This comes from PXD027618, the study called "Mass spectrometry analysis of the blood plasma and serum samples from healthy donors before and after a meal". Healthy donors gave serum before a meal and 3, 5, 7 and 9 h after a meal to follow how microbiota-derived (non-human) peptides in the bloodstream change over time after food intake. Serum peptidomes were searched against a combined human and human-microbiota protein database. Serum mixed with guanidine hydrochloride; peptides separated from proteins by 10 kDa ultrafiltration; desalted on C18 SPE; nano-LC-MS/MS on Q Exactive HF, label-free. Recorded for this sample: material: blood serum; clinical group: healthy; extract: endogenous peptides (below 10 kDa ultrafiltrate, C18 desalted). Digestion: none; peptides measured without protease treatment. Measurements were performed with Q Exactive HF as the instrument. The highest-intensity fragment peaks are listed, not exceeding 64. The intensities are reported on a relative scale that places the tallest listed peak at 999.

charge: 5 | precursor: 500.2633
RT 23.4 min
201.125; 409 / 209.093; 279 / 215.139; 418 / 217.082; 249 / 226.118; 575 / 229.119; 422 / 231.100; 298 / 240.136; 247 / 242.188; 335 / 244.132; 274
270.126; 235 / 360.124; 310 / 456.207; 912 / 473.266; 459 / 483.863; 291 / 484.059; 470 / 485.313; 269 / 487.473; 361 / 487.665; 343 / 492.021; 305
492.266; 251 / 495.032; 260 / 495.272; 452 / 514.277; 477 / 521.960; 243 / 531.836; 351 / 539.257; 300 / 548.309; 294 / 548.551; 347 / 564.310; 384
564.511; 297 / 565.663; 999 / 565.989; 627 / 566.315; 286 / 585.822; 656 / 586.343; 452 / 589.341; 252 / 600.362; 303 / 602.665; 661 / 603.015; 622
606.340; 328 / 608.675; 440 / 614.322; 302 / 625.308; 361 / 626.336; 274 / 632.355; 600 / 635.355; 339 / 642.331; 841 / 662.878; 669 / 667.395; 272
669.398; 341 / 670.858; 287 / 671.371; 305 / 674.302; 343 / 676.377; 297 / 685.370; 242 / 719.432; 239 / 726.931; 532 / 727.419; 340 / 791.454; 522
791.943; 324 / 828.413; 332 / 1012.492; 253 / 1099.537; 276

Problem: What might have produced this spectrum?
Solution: DKPDM(+15.99)AEIEKFDKSKLKKTET
Confidence in the match: very strong, 99%

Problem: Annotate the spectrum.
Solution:
ion	m/z
y5	606.340
y6	719.432
y9++	531.836
y10++	589.341
y11++	662.878
y12++	726.931
y13++	791.454
y14+++	565.663
y15+++	608.675
y16+++	632.355
b2	244.132
b4	456.207
y2-H2O	231.100
b2-H2O	226.118
int(PDM(+15.99))	360.124
Looks chimeric with: GVIKSPSWQRPNQ (3+), giving b5 485.313, y4 514.277, y5 642.331, b7 669.398, y6 828.413, y8 1012.492, y9 1099.537